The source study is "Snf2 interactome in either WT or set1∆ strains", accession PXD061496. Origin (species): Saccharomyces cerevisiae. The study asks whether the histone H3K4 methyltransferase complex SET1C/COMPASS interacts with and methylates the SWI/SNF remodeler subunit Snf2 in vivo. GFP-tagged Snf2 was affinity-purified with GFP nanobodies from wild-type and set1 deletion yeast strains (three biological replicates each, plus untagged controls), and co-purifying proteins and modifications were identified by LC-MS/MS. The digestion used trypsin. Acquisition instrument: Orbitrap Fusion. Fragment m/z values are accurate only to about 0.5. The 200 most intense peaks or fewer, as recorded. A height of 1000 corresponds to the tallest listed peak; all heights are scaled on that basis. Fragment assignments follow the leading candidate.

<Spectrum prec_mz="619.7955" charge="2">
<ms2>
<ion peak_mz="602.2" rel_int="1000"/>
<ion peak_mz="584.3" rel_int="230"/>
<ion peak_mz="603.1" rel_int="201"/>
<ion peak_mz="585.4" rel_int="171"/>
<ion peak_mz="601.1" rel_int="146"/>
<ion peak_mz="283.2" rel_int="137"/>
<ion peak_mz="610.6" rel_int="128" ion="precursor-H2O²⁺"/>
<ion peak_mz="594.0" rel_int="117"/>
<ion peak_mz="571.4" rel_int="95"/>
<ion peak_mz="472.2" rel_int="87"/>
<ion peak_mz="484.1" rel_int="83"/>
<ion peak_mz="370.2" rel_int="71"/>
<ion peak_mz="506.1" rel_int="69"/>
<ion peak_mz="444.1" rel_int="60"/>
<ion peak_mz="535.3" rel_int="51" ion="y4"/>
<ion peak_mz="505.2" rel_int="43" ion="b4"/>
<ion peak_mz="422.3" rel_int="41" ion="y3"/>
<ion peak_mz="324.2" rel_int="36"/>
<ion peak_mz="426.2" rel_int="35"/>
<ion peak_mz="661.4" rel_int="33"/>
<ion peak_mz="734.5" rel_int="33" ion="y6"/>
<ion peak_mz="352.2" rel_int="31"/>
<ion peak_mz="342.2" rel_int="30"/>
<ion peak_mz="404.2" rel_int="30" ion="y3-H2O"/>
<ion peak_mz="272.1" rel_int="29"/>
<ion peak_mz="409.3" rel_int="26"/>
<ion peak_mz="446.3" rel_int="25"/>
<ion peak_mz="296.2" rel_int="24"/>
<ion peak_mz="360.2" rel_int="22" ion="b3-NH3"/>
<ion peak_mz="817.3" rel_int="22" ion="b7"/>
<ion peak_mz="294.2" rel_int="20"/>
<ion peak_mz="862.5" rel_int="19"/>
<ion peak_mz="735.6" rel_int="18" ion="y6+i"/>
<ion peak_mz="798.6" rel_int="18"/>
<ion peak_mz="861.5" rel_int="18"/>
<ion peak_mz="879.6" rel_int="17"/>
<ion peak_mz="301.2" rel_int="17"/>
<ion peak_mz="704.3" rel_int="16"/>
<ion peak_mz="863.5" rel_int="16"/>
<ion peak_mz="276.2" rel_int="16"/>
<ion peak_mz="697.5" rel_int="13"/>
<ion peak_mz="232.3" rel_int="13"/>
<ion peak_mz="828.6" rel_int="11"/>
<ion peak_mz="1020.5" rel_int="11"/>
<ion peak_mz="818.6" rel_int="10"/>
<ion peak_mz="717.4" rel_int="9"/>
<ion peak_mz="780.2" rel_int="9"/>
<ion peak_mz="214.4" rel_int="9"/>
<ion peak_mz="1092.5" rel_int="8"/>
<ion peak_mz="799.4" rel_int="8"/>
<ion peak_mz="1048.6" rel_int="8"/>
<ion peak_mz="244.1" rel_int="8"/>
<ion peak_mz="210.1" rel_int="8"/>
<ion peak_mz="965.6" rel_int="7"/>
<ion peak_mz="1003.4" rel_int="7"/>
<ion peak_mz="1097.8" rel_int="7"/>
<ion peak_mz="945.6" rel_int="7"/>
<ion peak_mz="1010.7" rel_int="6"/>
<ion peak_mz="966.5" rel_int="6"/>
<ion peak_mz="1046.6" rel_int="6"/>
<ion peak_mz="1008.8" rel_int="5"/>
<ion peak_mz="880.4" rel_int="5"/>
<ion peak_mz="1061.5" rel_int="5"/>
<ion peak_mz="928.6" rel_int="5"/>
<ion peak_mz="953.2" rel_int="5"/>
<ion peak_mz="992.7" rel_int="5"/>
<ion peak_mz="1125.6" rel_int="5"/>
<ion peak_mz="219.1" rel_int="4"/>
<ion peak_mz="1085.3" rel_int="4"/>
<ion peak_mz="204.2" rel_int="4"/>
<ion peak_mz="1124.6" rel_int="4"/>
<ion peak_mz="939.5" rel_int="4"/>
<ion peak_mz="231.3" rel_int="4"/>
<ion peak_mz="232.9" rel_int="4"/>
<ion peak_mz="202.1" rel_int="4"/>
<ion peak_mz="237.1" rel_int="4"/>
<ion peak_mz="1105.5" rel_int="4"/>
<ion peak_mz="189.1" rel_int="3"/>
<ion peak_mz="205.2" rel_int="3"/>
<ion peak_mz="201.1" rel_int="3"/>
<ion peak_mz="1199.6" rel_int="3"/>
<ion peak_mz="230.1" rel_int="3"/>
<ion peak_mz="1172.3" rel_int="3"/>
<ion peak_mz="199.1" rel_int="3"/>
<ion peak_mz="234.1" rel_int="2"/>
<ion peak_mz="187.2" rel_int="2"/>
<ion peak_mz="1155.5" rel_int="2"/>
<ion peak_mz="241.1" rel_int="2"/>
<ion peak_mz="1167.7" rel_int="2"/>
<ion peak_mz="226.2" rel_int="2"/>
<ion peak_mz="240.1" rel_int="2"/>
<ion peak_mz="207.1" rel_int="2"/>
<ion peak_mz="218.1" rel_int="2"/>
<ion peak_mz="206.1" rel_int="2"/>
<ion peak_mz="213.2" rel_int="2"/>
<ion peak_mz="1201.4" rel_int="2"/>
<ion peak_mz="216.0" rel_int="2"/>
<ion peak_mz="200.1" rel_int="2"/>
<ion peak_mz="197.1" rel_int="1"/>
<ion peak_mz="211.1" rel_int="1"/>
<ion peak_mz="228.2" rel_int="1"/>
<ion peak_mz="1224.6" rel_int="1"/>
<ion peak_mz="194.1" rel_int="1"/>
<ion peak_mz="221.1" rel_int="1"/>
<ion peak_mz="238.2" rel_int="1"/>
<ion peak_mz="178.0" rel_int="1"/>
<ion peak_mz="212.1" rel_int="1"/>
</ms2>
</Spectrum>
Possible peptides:
* [+27.9949]-NSFQQALQM[+15.9949]K	0.30
* NS[+27.9949]FQQALQM[+15.9949]K	0.05
* anything else	0.65
Same sequence; the site is what is uncertain.